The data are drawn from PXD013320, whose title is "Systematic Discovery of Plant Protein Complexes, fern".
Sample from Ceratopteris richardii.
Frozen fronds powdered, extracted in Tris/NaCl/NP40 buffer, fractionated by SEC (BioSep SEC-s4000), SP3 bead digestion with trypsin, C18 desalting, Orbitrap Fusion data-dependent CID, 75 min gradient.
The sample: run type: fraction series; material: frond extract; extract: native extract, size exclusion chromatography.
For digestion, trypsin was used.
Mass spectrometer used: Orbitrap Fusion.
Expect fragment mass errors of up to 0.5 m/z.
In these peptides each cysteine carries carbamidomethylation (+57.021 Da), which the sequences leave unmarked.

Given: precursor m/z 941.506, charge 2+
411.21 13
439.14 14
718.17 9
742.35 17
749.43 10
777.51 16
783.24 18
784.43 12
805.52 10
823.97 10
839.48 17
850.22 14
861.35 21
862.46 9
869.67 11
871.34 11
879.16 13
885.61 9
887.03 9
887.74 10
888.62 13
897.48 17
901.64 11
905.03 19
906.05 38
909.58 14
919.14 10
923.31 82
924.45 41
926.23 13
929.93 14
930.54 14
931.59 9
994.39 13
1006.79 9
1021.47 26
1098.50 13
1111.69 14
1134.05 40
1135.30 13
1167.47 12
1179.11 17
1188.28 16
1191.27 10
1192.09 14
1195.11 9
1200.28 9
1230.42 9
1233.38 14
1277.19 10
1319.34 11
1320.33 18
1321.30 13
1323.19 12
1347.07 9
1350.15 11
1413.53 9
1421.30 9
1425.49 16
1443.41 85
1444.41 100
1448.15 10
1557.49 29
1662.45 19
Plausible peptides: {"VPELPLVLDDTVESVEK": "fairly confident"}
Modified residues: none; Theoretical neutral mass: 1880.9983 Da; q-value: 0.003; Protein's organism: Ceratopteris richardii; Precursor neutral mass: 1880.997 Da
Peak identities: {"y8": 906.05, "y9": 1021.47, "y11": 1233.38, "y13": 1443.41, "b4": 439.14, "b8": 861.35, "y13-H2O": 1425.49, "b8+i": 862.46}